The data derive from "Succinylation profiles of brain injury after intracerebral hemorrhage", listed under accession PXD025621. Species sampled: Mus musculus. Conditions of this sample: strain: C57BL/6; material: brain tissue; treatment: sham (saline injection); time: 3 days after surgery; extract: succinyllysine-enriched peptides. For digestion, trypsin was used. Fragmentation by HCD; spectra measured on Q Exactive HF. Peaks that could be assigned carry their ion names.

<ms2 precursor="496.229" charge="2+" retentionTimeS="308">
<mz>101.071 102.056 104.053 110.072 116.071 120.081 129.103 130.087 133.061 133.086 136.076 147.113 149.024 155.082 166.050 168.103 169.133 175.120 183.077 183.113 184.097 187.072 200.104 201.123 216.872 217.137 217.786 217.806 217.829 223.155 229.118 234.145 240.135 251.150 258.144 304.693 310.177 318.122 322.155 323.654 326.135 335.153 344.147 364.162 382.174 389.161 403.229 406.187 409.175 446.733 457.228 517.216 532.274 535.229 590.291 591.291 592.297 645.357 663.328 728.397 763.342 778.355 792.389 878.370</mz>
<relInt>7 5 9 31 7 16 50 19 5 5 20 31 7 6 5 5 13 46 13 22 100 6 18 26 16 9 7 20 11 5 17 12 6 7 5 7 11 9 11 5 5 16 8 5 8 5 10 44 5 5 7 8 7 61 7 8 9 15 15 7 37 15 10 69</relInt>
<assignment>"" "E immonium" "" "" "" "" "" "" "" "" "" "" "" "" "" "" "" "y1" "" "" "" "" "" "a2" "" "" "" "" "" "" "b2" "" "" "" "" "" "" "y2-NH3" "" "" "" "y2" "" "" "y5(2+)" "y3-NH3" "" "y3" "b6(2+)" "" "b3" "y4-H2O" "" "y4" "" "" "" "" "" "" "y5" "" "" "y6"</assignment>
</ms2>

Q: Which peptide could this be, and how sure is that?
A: IDK(+100.02)EAC(+57.02)R [99%]

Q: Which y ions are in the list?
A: y1, y2, y3, y4, y5 and y6.

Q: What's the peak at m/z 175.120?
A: What appears at m/z 175.120 is y1, namely the last residue (R), charge 1+.